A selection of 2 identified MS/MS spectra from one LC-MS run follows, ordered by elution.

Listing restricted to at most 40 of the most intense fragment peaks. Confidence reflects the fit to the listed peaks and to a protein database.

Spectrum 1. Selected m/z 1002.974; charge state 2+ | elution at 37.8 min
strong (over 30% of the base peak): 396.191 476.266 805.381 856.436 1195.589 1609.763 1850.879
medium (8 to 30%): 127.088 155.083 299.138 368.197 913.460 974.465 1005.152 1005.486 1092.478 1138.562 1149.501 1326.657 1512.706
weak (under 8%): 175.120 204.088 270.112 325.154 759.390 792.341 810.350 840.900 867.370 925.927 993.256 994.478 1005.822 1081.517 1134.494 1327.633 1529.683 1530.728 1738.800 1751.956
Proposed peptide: GPP[Oxidation]GAPGEMGPQGPPGEPGFR
Conf.: 99%
Other possibilities: none found
Bonds covered: 13 of 20; Species: Homo sapiens
Ion assignments: 805.381 y16++ | 1609.763 y16+ | 396.191 b5+ | 476.266 y4+ | 856.436 y8+ | 1195.589 y12+ | 1850.879 y19+ | 127.088 a2+ | 913.460 y9+ | 368.197 a5+ | 1138.562 y11+ | 1326.657 y13+ | 155.083 b2+ | 974.465 y20++ | 1512.706 y15+ | 1149.501 b13+ | 1092.478 b12+ | 325.154 b4+ | 759.390 y7+ | 810.350 b9+ | 1529.683 b17+ | 925.927 y19++ | 867.370 b10+ | 175.120 y1+ | 840.900 y17++ | 792.341 b9-H2O+

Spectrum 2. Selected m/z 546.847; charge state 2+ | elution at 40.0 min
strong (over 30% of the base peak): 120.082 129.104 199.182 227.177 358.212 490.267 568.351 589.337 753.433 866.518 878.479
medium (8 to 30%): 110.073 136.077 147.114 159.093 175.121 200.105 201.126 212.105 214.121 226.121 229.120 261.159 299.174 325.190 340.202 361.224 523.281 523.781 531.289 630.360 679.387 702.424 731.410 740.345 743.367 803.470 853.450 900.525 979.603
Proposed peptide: LLIGQPLPNK
Conf.: 99%
Other possibilities: none found
Bonds covered: 7 of 9; Species: Homo sapiens
Ion assignments: 199.182 a2+ | 358.212 y3+ | 866.518 y8+ | 568.351 y5+ | 227.177 b2+ | 753.433 y7+ | 129.104 y1-H2O+ | 226.121 internal-QP | 299.174 internal-IGQ | 325.190 internal-LPN | 147.114 y1+ | 679.387 y6-NH3+ | 340.202 y3-H2O+ | 212.105 internal-PN | 979.603 y9+ | 261.159 y2+

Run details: Source species: Homo sapiens. Proteins were subjected to digestion with trypsin. Ion dissociation was performed by HCD.